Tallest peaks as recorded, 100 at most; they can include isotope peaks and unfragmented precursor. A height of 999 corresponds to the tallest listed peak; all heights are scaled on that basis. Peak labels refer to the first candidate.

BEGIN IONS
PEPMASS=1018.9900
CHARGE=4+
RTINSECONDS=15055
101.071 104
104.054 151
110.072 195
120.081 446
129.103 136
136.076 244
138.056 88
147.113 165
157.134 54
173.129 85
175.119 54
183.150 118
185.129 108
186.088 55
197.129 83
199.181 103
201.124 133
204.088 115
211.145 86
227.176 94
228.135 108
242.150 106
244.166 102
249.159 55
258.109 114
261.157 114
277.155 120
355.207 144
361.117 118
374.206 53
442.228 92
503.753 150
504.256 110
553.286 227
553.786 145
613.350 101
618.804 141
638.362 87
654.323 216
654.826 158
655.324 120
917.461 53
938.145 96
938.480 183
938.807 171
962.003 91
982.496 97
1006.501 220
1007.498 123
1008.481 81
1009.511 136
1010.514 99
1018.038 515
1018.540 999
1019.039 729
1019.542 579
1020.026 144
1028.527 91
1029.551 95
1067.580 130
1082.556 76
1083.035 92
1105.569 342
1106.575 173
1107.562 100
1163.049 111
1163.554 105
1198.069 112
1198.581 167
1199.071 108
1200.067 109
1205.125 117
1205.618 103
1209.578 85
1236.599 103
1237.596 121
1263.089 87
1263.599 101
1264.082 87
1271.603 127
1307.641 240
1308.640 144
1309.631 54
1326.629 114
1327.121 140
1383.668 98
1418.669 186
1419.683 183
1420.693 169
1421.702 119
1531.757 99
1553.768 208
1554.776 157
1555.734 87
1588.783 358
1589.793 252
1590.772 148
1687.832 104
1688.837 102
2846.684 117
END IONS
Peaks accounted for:
ion	m/z
immonium F	120.08
y14	1588.78
b10	1105.57
y14 13C	1589.79
immonium Y	136.08
b12	1307.64
b10++	553.29
b9	1006.50
b12++	654.32
immonium H	110.07
y12	1418.67
y12 13C	1419.68
b10 13C	1106.58
y12 13C2	1420.69
y21++ 13C	1198.58
y1	147.11
b12++ 13C	654.83
immonium M	104.05
b9++	503.75
b10++ 13C	553.79
b12 13C	1308.64
y3	355.21
b11++	618.80
y23++ 13C	1327.12
y9-H2O	1009.51
y1-H2O	129.10
y2-NH3	201.12
y11	1271.60
b9 13C	1007.50
b11 13C	1237.60
b12++ 13C2	655.32
internal YL	277.16
y12 13C3	1421.70
internal EAC(cam)	361.12
y23++	1326.63
internal LF	261.16
internal QE	258.11
y21++	1198.07
b9++ 13C	504.26
internal AL	185.13
internal NL	228.14
internal LQ	242.15
immonium Q	101.07
y15	1687.83
b11	1236.60
y15 13C	1688.84
y9-H2O 13C	1010.51
y13	1531.76
y17++	982.50
internal ALQE	442.23
y19++	1082.56
internal YL-CO	249.16
internal AL-CO	157.13
b8-H2O	917.46
Candidate peptides: {"TDLRFQSSAVMALQEAC(cam)EAYLVGLFEDTNLC(cam)AIHAK picked at isotope +1": "about even, 60%", "TDLRFQSSAVMALQ(deam)EAC(cam)EAYLVGLFEDTNLC(cam)AIHAK": "less likely, 30%"}
Either deamidation, or the instrument picked a heavier isotope.
Protein: Histone H3.1 (H3C1, P68431)
Neutral mass: 4071.931 Da (M+1 peak)

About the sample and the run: The sample was obtained from Homo sapiens. Sample conditions: material: cells; extract: HLA class I bound peptides (immunoprecipitation); fraction: SCX fraction 3. Peptides were fragmented with HCD.